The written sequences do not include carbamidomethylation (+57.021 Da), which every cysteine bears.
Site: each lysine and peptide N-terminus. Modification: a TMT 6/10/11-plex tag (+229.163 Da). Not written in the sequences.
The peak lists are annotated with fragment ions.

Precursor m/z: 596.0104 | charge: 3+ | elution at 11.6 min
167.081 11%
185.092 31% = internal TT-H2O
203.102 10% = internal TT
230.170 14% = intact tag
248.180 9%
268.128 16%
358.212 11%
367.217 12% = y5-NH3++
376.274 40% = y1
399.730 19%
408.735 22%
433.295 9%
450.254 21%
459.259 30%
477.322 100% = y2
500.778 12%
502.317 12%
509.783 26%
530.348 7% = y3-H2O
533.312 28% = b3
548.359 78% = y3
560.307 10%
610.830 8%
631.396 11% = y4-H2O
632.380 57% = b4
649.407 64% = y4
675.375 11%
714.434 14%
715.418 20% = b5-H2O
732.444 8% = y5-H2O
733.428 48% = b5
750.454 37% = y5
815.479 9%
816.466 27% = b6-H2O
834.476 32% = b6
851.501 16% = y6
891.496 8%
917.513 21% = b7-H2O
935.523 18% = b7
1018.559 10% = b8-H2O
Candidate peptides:
1. TTTVTTTTTTATK (prob. 99%)
Matched intensity: 73% | Bonds covered: 10 of 12 | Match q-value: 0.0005 | Species: Chaetomium thermophilum | Order not shown by the fragments: T1-T3

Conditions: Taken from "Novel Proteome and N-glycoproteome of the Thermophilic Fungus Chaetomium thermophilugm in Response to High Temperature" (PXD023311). Sample origin: Thermochaetoides thermophila. Recorded for this sample: strain: CGMCC 3.17990; material: mycelium; medium: CCM medium; time: 3 days growth; temperature: 30, 50 and 55 °C mixed in one TMT set; fraction: 11. Proteins were subjected to digestion with trypsin. The spectra come from Q Exactive Plus, and fragmentation was by HCD.